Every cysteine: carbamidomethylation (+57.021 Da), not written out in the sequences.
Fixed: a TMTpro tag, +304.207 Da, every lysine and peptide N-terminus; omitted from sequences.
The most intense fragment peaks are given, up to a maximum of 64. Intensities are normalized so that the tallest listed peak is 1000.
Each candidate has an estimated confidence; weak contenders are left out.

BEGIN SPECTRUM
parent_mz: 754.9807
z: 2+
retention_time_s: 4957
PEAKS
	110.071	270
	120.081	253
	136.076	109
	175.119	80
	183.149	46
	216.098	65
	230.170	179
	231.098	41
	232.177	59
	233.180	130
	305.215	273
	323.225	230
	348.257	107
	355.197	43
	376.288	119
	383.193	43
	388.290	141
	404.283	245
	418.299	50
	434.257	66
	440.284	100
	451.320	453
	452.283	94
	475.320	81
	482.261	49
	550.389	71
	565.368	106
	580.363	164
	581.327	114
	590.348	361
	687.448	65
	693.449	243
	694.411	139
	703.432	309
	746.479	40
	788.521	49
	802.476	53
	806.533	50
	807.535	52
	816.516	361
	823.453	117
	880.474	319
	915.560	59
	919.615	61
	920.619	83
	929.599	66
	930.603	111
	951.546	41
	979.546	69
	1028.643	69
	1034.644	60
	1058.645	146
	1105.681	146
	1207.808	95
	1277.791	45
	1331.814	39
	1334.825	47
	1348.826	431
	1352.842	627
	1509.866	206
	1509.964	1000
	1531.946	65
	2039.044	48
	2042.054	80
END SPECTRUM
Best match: VADLILEK
Probability correct: 99%
Formula: C57[13C]14H123N11[15N]4O19 | Bonds covered: 7 of 7 | Residues the ladder does not order: none
Peaks accounted for: y1 = 451.320; y2 = 580.363; y3 = 693.449; y4 = 806.533; y5 = 919.615; y6 = 1034.644; y7 = 1105.681; b1 = 404.283; b2 = 475.320; b3 = 590.348; b4 = 703.432; b5 = 816.516; b6 = 929.599; b7 = 1058.645; y4-H2O = 788.521; a1 = 376.288; whole tag = 305.215; y4 iso1 = 807.535

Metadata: The specimen is from Rattus norvegicus. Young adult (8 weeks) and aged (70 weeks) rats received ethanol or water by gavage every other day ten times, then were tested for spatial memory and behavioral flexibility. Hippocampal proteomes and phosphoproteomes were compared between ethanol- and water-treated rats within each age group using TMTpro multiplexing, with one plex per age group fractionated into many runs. Protease: trypsin. Instrument used: Q Exactive HF.